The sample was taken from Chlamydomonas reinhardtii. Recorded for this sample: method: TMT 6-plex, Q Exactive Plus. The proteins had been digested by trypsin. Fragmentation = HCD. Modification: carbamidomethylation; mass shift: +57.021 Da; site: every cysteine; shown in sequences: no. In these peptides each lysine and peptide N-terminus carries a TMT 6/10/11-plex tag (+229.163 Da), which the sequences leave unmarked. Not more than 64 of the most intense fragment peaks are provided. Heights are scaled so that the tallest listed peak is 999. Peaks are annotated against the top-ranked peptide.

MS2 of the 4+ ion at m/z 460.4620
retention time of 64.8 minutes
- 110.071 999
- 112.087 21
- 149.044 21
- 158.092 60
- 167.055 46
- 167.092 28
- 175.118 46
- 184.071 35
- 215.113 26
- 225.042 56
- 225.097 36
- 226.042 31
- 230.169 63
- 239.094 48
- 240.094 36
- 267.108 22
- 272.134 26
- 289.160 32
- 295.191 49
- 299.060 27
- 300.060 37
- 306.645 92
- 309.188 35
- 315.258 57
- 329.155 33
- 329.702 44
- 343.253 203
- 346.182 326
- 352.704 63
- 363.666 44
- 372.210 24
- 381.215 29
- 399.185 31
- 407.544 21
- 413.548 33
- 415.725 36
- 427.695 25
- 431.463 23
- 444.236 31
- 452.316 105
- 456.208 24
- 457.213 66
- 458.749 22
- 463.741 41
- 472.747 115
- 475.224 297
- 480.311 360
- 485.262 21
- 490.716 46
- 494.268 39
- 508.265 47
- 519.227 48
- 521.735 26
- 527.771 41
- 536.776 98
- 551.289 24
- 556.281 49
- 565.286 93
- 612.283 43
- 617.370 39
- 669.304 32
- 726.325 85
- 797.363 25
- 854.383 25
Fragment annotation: 175.118 -> y_1, 289.160 -> y_3, 346.182 -> y_4, 475.224 -> y_5, 612.283 -> y_6, 306.645 -> y_6++, 669.304 -> y_7, 726.325 -> y_8, 363.666 -> y_8++, 797.363 -> y_9, 399.185 -> y_9++, 854.383 -> y_10, 427.695 -> y_10++, 456.208 -> y_11++, 343.253 -> b_1, 480.311 -> b_2, 617.370 -> b_3, 309.188 -> b_3++, 352.704 -> b_4++, 381.215 -> b_5++, 329.155 -> b_7+++, 521.735 -> b_8++, 158.092 -> y_1-NH3, 215.113 -> y_2-NH3, 272.134 -> y_3-NH3, 457.213 -> y_5-H2O, 490.716 -> y_12-H3PO4++, 519.227 -> y_13-H3PO4++, 372.210 -> b_5-H2O++, 415.725 -> b_6-H3PO4++, 444.236 -> b_7-H3PO4++, 472.747 -> b_8-H3PO4++, 508.265 -> b_9-H3PO4++, 536.776 -> b_10-H3PO4++, 565.286 -> b_11-H3PO4++, 315.258 -> a_1, 452.316 -> a_2, 225.097 -> HS internal, 267.108 -> HE internal, 110.071 -> immonium H, 112.087 -> immonium R-NH3, 230.169 -> whole tag
Matches:
1) LHHSGS[Phospho]GGAGGHEGGGR - 98%
Mods: phosphorylation on S6; Chemical formula: C68[13C]4H113N27[15N]O27P; Mass error: +0.9 ppm; From protein: Uncharacterized protein (CHLRE_04g216000v5, A0A2K3DTQ6); Residues whose order the peaks leave open: none